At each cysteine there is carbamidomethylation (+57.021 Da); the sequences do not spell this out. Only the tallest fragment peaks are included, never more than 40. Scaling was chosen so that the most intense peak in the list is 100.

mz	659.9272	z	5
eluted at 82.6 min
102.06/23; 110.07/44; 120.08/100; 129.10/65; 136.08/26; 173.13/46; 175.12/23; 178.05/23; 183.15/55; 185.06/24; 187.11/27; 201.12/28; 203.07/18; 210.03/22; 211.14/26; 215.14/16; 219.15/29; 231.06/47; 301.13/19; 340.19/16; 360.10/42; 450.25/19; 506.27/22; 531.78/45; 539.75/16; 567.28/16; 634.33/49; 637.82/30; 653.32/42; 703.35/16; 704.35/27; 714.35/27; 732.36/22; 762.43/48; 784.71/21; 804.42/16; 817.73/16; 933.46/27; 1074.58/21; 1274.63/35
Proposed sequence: PLEGTSFIVDQANRPHCVPDYHKQYAPR
Chance of being right: 90%
Formula: C146H219N43O43S
Precursor mass error: +0.1 ppm
Share of listed intensity explained: 59%
Bond coverage: 13 of 27
Taxon: Homo sapiens
Neutral mass: 3294.600 Da
Annotation:
- 102.06: Imm-E
- 110.07: Imm-H
- 120.08: Imm-F
- 136.08: Imm-Y
- 175.12: y1
- 183.15: a2
- 211.14: b2
- 301.13: internal-YH
- 340.19: b3
- 450.25: y7(2+)
- 506.27: y4
- 531.78: y8(2+)
- 567.28: b6-18
- 634.33: y5
- 637.82: y10(2+)
- 714.35: b7-18
- 732.36: b7
- 762.43: y6
- 784.71: y19(3+)
- 804.42: b15-18(2+)
- 817.73: y20(3+)
- 933.46: y23(3+)
- 1274.63: y10

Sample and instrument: This sample is of Homo sapiens origin. Sample details: material: peripheral blood mononuclear cells; treatment: inflammatory stimulation; extract: cytoplasmic protein fraction; method: Q Exactive, shotgun LC-MS/MS. The peptides result from digestion with trypsin. Fragmentation | HCD.